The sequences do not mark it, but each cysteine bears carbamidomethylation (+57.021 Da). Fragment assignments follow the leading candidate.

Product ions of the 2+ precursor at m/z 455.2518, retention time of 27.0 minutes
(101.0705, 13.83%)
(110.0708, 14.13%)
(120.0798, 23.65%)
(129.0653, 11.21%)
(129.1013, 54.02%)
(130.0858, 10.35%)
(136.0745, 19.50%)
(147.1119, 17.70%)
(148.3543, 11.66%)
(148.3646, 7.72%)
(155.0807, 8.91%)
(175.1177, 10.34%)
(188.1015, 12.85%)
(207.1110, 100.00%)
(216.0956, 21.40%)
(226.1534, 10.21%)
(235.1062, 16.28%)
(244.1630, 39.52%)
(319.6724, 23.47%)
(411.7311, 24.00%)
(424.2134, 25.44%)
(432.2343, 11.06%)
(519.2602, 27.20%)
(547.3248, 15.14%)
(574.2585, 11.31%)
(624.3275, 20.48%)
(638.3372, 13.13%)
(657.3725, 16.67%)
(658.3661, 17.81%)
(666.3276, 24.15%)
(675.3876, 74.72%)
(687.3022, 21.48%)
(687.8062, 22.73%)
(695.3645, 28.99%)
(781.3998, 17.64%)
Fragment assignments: 147.1119 is y1, 244.1630 is y2, 547.3248 is y4, 675.3876 is y5, 411.7311 is y6²⁺, 235.1062 is b2, 519.2602 is b4, 666.3276 is b5, 129.1013 is y1-H2O, 130.0858 is y1-NH3, 226.1534 is y2-H2O, 658.3661 is y5-NH3, 207.1110 is a2, 638.3372 is a5, 432.2343 is int FQR, 101.0705 is Imm-Q, 120.0798 is Imm-F
Peptide: SFQRFPK (high, 99%)
PTMs: none
Molecular formula: C43H64N12O10
Calculated monoisotopic mass: 908.4868 Da
Mass error: +2.4 ppm
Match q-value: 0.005
Protein's organism: Mus musculus
Neutral mass: 908.489 Da

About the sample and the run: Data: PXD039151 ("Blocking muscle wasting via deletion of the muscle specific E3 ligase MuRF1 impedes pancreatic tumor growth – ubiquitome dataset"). Taxon: Mus musculus. Recorded for this sample: material: tibialis anterior muscle (pooled); extract: diGly (K-ε-GG) ubiquitin remnant peptide enrichment. Digestion of the proteins employed trypsin. Acquisition details: instrument Orbitrap Fusion Lumos, fragmentation HCD.